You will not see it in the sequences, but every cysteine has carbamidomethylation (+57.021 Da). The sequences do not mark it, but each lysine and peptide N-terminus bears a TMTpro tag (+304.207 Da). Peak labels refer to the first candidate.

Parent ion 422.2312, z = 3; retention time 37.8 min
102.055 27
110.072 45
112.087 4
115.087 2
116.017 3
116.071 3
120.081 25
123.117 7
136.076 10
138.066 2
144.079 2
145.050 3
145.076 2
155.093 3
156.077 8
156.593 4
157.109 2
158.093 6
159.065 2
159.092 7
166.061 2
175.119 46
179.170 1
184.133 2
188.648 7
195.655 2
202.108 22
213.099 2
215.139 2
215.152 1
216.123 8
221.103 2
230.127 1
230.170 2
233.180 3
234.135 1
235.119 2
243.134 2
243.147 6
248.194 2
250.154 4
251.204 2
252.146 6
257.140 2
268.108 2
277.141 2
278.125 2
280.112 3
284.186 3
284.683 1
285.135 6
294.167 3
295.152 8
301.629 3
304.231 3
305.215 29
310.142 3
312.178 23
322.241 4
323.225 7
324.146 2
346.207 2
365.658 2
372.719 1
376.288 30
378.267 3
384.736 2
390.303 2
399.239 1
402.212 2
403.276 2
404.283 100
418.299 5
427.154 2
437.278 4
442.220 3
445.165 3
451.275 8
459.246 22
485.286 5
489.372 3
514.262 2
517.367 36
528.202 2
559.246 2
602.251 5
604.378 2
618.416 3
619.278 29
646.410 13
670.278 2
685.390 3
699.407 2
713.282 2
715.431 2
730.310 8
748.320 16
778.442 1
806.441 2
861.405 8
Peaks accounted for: y1 +R (175.119) | y2 +H (312.178) | y2^2 (156.593) | y3 +F (459.246) | y3^2 (230.127) | y4 +C (619.278) | y4^2 (310.142) | y5 +E (748.320) | y6 +L (861.405) | b1 +V (404.283) | b2 +L (517.367) | b3 +E (646.410) | b4 +C (806.441) | y1-H2O (157.109) | y1-NH3 (158.093) | y2-H2O (294.167) | y2-NH3 (295.152) | y3-NH3 (442.220) | y4-NH3 (602.251) | y4-NH3^2 (301.629) | y5-H2O (730.310) | y5-H2O^2 (365.658) | a1 (376.288) | a2 (489.372) | a3 (618.416) | a4 (778.442) | internal LE-CO (215.139) | internal LE (243.134) | internal FH-CO (257.140) | internal FH (285.135) | internal CFH (445.165) | immonium E (102.055) | immonium H (110.072) | immonium R-NH3 (112.087) | immonium F (120.081) | intact tag (305.215)
Peptide: VLECFHR (prob. 0.99)
Modifications: only the fixed ones
Elemental formula: C50[13C]7H90N14[15N]2O14S
Theoretical neutral mass: 1263.6719 Da
Error: -0.1 ppm
Share of listed intensity explained: 71%
Bond coverage: 6 of 6
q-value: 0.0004
Protein: MAP kinase-activated protein kinase 3 (MAPKAPK3, Q16644)
Protein positions: 58-64
Order taken from the database: none

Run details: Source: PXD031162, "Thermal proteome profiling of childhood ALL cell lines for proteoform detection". Sample origin: Homo sapiens. Sample details: material: cells; health: childhood B cell precursor acute lymphoblastic leukemia; extract: soluble protein after heat treatment; fraction: 55. Peptides were produced with trypsin as the protease. The instrument in this experiment was Q Exactive HF; ions were fragmented by HCD.